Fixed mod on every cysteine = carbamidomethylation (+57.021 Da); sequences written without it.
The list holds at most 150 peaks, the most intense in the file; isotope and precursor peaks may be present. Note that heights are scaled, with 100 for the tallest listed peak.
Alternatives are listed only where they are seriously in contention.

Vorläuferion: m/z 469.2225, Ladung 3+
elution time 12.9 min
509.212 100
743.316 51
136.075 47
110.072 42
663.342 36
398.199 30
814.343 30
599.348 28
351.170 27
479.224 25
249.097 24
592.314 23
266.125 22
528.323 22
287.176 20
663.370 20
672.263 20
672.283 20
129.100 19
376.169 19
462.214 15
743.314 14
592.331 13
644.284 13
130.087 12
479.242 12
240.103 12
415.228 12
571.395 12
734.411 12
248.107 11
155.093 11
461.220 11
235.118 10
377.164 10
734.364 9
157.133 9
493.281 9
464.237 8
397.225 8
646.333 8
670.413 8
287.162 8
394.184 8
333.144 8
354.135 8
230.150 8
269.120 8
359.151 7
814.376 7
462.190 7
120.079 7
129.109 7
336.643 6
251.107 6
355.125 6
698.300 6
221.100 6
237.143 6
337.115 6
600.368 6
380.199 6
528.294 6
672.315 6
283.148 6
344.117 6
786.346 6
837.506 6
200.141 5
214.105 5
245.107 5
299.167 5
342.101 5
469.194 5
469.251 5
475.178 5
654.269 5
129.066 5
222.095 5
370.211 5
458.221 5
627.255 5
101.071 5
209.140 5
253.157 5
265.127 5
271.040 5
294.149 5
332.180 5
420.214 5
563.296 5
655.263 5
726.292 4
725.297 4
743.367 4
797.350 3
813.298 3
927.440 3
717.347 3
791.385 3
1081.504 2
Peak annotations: y2 +M[+15.9949]K = 294.149, y3 +G = 351.170, y4 +Q = 479.224, y5 +L = 592.314, y6 +A = 663.342, y6++ = 332.180, b2 +HQ = 266.125, b3 +Q = 394.184, b4 +D = 509.212, b5 +Y = 672.283, b5++ = 336.643, b6 +A = 743.314, b7 +A = 814.343, b8 +L = 927.440, y1-NH3 = 130.087, y2-CH4SO = 230.150, y4-CH4SO = 415.228, y4-H2O = 461.220, y6-NH3 = 646.333, b2-NH3 = 249.097, b3-H2O = 376.169, b3-NH3 = 377.164, b5-H2O = 654.269, b6-H2O = 725.297, b6-NH3 = 726.292, a5 = 644.284, internal ALQG = 370.211, immonium Q = 101.071, immonium H = 110.072, immonium Y = 136.075
Peptide: HQQDYAALQGM[+15.9949]K, near certain, 99%
Formula: C59H92N18O20S
Calculated monoisotopic mass: 1404.6456 Da
Matched intensity: 46%
Bond coverage: 9 of 11
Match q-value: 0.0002
Observed mass: 1404.646 Da
Order not shown by the fragments: H1-Q2, M11-K12

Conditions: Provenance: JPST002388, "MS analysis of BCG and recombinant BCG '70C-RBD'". The peptides come from proteins digested with trypsin. The data come from TripleTOF 5600.